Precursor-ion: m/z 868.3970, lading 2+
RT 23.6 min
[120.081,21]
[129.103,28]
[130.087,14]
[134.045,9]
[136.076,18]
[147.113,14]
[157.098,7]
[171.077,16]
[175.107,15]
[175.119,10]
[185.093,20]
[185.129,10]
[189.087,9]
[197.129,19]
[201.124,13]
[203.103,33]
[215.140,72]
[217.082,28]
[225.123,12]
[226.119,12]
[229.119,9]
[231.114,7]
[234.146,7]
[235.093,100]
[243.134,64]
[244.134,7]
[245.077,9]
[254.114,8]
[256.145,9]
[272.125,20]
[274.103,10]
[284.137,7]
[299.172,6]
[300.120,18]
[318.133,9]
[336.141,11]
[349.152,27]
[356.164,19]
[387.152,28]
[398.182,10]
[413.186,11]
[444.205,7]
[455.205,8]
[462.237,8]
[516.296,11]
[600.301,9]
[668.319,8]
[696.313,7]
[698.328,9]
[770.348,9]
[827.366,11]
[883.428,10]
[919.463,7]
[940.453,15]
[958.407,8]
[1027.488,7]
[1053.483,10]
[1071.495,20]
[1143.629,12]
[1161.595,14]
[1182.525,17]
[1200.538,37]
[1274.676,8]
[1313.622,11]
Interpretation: ELMGPWNKDEISTTD
P(correct): 0.99
Mods: none; Formula: C74H114N18O28S; Theoretical neutral mass: 1734.7771 Da; Mass error: +1.4 ppm; Share of listed intensity explained: 56%; Bond coverage: 7 of 14; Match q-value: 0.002; Protein: Plasminogen activator inhibitor 1 (SERPINE1, P05121); Position in protein: 104-118; Taxon: Homo sapiens; Measured neutral mass: 1734.779 Da; Specificity: one end was not made by the enzyme; Stretches of unproven order: E1-L2, M3-D9
Fragment matches:
134.05,y1
235.09,y2
336.14,y3
243.13,b2
1071.50,b9
1200.54,b10
1313.62,b11
217.08,y2-H2O
318.13,y3-H2O
225.12,b2-H2O
356.16,b3-H2O
413.19,b4-H2O
696.31,b6-H2O
1053.48,b9-H2O
1182.53,b10-H2O
215.14,a2
171.08,int(ST-H2O)
175.11,int(TT-CO)
185.09,int(TT-H2O)
189.09,int(ST)
201.12,int(IS)
203.10,int(TT)
245.08,int(DE)
398.18,int(PWN)
455.21,int(GPWN)
770.35,int(PWNKDE)

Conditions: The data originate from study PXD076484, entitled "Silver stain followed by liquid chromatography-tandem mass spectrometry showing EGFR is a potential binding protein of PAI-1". Sample from Homo sapiens. Sample conditions: strain: Panc-1; material: pancreatic ductal adenocarcinoma cells; treatment: pull-down with bait Flag-PAI-1; extract: anti-Flag immunoprecipitate. Protein cleavage by trypsin. The instrument was Q Exactive Plus, and the fragmentation method was HCD.